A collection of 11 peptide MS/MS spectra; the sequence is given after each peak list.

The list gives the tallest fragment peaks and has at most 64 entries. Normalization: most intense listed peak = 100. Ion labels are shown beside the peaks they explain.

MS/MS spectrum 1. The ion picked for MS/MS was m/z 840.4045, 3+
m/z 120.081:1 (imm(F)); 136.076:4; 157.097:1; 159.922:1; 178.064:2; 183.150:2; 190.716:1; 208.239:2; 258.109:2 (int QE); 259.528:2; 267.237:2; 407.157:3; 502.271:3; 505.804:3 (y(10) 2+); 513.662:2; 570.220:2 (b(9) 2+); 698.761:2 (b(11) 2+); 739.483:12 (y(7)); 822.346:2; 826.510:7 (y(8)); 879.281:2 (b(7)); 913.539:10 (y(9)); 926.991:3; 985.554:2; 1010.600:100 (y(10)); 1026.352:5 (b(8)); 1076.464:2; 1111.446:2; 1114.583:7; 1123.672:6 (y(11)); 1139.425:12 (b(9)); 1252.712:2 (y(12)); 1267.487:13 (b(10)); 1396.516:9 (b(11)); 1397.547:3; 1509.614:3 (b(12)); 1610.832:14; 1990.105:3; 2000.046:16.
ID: C(cam)C(cam)DDGRDFLQELPSSPAVIALR
Certainty: 90%
Other possibilities: none found
Theoretical neutral mass: 2518.1944 Da | Explained intensity: 71% | Organism: Trichoplusia ni

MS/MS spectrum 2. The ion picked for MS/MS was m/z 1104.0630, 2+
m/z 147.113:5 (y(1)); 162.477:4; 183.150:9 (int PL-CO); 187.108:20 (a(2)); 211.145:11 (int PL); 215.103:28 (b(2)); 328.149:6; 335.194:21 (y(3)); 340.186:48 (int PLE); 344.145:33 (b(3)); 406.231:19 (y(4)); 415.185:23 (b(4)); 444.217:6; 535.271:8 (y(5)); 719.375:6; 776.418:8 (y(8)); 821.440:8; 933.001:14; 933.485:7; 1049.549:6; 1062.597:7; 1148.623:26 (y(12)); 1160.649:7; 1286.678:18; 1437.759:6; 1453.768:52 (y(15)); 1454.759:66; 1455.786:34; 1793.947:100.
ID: DVEAPLEPAHSTAIAAVEASTK
Certainty: 90%
Other possibilities: none found
Theoretical neutral mass: 2206.1117 Da | Explained intensity: 51% | Organism: Trichoplusia ni

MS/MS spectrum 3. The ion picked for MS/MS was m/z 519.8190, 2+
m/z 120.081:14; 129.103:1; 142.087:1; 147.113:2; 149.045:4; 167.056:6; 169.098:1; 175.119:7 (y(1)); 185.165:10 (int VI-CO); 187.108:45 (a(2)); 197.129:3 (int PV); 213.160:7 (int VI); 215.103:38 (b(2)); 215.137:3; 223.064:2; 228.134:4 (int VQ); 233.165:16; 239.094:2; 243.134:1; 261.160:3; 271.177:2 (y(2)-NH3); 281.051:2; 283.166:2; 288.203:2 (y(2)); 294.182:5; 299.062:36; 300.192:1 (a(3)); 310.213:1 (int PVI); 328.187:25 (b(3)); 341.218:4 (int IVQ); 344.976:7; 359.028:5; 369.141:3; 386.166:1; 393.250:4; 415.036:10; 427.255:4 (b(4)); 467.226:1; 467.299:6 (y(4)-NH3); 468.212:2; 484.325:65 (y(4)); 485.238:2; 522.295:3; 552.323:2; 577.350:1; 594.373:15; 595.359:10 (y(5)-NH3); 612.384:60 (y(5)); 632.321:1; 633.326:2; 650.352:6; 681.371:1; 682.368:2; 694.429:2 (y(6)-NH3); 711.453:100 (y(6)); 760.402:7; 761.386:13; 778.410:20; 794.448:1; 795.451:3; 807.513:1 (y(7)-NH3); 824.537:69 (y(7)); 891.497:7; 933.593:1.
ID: DVIVQPVIR
Certainty: 99%
Other possibilities: none found
Theoretical neutral mass: 1037.6233 Da | Explained intensity: 68% | Organism: Trichoplusia ni

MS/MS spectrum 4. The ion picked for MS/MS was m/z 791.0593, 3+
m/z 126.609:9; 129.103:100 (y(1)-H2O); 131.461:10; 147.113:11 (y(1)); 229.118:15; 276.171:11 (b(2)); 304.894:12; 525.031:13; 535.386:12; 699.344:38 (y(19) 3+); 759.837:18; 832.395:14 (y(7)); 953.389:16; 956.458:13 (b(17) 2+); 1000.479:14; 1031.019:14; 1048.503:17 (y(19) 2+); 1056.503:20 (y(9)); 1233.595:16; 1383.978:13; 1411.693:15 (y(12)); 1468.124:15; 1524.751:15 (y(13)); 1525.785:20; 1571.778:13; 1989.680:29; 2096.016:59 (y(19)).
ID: KFPSGAC(cam)VLQLNSHQDEEIAK
Certainty: 90%
Other possibilities: none found
Theoretical neutral mass: 2370.1638 Da | Explained intensity: 57% | Organism: Trichoplusia ni

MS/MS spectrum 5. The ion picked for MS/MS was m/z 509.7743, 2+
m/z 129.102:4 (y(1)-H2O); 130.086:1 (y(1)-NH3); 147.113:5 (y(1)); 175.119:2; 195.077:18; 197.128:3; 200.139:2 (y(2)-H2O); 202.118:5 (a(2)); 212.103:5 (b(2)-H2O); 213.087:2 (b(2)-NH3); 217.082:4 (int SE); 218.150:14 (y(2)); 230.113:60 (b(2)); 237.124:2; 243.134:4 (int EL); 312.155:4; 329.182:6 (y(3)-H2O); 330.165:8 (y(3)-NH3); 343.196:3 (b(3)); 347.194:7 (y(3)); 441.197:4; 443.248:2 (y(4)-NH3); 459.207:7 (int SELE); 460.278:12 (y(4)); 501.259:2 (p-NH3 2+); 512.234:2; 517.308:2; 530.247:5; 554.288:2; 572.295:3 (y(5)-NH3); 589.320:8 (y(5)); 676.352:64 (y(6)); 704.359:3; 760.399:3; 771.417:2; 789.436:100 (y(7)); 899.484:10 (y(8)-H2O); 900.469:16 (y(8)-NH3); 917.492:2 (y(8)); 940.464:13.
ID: TQISELEAK
Certainty: 99%
Other possibilities: none found
Theoretical neutral mass: 1017.5342 Da | Explained intensity: 84% | Organism: Trichoplusia ni

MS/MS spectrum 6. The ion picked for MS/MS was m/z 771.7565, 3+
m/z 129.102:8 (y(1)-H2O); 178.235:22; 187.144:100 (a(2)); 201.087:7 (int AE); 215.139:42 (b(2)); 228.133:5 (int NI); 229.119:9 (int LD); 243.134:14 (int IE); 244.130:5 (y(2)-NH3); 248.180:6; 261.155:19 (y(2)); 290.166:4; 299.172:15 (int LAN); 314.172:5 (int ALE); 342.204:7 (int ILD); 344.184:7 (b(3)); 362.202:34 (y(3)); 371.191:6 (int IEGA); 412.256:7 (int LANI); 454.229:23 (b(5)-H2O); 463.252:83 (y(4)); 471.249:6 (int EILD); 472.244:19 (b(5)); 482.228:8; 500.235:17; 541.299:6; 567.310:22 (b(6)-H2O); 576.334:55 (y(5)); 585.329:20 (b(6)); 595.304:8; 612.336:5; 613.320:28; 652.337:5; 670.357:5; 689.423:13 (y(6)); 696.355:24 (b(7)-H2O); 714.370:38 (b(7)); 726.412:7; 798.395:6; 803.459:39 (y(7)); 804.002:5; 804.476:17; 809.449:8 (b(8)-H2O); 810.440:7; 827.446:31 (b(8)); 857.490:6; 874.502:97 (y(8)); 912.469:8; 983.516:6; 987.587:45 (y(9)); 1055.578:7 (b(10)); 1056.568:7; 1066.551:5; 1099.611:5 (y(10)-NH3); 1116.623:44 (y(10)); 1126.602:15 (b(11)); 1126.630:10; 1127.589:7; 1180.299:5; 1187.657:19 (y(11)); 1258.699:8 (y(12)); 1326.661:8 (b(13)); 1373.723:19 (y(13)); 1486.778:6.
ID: TIEGALEILDAAELANIITTNK
Certainty: 99%
Other possibilities: none found
Theoretical neutral mass: 2312.2475 Da | Explained intensity: 81% | Organism: Trichoplusia ni

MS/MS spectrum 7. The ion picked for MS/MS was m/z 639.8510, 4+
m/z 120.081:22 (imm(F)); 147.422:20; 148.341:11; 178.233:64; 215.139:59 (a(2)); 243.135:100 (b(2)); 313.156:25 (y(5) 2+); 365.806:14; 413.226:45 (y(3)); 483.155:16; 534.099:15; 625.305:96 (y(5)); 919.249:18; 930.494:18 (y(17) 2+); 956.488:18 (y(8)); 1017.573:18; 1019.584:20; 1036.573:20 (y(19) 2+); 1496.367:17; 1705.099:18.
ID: LELEVLSPTAHSPLLFALPDHTR
Certainty: 90%
Other possibilities: none found
Theoretical neutral mass: 2555.3748 Da | Explained intensity: 64%

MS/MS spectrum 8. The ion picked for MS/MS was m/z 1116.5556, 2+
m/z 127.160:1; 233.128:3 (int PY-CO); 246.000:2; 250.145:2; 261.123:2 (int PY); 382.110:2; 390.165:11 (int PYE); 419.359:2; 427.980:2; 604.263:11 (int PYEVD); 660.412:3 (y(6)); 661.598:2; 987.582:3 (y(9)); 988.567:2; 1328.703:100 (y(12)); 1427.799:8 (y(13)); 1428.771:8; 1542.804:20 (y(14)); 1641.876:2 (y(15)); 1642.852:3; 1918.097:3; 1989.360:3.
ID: NSPYEVDVPEDEVVGTTILR
Certainty: 90%
Other possibilities: none found
Theoretical neutral mass: 2231.0958 Da | Explained intensity: 84% | Organism: Trichoplusia ni

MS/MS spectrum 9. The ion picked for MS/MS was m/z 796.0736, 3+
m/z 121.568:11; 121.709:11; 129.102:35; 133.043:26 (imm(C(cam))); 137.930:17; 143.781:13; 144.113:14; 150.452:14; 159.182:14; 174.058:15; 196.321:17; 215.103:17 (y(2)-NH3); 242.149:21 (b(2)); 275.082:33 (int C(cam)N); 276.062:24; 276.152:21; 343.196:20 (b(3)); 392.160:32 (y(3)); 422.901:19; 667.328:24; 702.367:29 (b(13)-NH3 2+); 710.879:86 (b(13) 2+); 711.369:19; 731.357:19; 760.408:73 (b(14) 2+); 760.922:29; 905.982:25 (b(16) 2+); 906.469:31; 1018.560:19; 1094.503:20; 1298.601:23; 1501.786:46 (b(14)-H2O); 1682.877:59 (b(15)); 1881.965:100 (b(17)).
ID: QLTLKPTGDSHLEVYQAIC(cam)NV
Certainty: 90%
Other possibilities: none found
Theoretical neutral mass: 2385.1998 Da | Explained intensity: 58% | Organism: Trichoplusia ni

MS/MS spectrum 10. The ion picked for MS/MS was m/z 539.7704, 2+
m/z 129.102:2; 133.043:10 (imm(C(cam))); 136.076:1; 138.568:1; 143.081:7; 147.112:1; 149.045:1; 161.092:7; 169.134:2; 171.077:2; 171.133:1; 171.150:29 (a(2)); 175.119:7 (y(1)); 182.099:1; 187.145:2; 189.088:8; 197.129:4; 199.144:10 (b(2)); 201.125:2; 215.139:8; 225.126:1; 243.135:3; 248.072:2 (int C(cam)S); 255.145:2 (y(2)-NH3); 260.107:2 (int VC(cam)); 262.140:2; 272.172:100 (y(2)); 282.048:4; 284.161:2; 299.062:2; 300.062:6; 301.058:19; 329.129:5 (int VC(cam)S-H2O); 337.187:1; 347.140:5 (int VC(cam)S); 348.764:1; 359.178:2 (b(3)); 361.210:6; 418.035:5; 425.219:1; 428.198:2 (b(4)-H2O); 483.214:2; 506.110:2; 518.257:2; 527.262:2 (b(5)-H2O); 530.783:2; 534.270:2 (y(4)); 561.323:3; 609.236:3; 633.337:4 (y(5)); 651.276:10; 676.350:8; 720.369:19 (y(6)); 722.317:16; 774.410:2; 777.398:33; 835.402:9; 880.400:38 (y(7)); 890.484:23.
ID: VVC(cam)SVFDPR
Certainty: 99%
Other possibilities: none found
Theoretical neutral mass: 1077.5277 Da | Explained intensity: 52%

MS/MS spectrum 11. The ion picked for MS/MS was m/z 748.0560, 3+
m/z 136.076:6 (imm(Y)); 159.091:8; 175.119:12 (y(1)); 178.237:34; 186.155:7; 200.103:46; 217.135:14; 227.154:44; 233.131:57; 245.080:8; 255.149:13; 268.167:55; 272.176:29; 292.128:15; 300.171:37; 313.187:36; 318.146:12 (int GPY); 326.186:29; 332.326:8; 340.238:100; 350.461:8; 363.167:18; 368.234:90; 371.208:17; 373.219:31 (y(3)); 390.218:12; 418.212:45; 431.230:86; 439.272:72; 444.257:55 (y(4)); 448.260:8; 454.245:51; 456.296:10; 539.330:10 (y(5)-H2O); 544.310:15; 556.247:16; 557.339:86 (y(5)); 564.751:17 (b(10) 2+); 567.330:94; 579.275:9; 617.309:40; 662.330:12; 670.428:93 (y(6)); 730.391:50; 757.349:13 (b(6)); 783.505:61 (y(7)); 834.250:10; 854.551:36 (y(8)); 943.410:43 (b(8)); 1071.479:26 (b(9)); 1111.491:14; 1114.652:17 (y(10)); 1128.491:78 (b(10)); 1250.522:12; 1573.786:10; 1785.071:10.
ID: NERLEDADQGPYAIILAPTR
Certainty: 99%
Other possibilities: none found
Theoretical neutral mass: 2241.1390 Da | Explained intensity: 32%

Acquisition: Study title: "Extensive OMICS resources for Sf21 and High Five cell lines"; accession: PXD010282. Species listed for the study: Spodoptera frugiperda and Trichoplusia ni. The enzyme used for digestion was trypsin. Charge deconvolution was applied to those fragments whose charge was readable.